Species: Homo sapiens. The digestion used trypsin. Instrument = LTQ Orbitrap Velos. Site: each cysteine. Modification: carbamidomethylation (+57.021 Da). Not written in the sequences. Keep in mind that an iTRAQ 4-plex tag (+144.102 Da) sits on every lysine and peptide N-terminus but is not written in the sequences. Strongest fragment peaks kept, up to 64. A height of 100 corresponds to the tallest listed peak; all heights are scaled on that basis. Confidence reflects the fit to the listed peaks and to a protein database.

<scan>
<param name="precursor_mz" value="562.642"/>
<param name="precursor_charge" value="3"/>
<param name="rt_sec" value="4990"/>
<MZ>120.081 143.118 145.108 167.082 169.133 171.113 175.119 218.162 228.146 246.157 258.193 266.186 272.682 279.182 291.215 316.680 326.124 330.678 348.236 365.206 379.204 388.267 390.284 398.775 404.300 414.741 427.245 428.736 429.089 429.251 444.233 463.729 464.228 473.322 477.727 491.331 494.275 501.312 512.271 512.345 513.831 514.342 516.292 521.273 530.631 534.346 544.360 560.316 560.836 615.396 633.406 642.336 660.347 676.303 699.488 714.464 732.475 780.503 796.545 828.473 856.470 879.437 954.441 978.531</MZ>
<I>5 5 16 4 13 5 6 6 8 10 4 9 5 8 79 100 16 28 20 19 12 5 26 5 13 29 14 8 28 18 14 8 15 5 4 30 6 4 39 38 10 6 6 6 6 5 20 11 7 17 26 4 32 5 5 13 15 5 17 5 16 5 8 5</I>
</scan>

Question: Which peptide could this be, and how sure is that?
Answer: TTFS[+79.9663]PPVVAATVK, confident

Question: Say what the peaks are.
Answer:
| m/z | ion |
|---|---|
| 291.215 | y1 |
| 390.284 | y2 |
| 491.331 | y3 |
| 633.406 | y5 |
| 732.475 | y6 |
| 246.157 | b1 |
| 494.275 | b3 |
| 954.441 | b7 |
| 473.322 | y3-H2O |
| 544.360 | y4-H2O |
| 272.682 | y4-H2O++ |
| 615.396 | y5-H2O |
| 714.464 | y6-H2O |
| 660.347 | b5-H3PO4 |
| 856.470 | b7-H3PO4 |
| 218.162 | a1 |
| 120.081 | F immonium |
| 145.108 | intact tag |

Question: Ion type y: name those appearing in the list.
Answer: y1, y2, y3, y5 and y6.

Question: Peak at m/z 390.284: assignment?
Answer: The identity of the m/z 390.284 peak is y2: the last 2 residues (VK), charge 1+.